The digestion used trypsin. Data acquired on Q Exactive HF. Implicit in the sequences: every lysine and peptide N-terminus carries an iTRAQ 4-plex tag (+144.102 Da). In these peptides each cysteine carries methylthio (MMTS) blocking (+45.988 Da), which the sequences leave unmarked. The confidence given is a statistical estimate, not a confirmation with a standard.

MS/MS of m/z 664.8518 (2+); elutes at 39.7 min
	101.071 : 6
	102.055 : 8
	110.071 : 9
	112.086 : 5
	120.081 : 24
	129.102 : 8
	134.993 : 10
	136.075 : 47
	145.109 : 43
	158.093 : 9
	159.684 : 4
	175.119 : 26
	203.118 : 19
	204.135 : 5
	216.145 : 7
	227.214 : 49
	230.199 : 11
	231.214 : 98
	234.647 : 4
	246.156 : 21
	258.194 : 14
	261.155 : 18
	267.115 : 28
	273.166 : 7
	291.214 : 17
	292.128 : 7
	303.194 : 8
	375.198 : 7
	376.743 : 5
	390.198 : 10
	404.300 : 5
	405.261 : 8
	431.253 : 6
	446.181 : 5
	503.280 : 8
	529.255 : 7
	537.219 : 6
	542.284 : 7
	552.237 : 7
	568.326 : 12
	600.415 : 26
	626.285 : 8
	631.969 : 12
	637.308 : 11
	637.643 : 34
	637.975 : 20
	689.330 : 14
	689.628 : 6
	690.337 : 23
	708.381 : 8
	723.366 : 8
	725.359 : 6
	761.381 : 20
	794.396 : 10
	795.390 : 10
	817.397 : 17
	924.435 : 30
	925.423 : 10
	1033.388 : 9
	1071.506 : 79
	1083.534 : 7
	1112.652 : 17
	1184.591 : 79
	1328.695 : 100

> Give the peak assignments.
175.119: y1 +R
246.156: y2 +A
375.198: y3 +E
690.337: y6 +SVE
761.381: y7 +A
924.435: y8 +Y
1071.506: y9 +F
258.194: b1 +L
405.261: b2 +F
568.326: b3 +Y
1083.534: b8
158.093: y1-NH3
708.381: b5-H2O
230.199: a1
1328.695: precursor
102.055: immonium E
112.086: immonium R-NH3
120.081: immonium F
136.075: immonium Y
145.109: whole tag

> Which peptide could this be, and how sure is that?
LFYASVEEAR
How sure: 0.99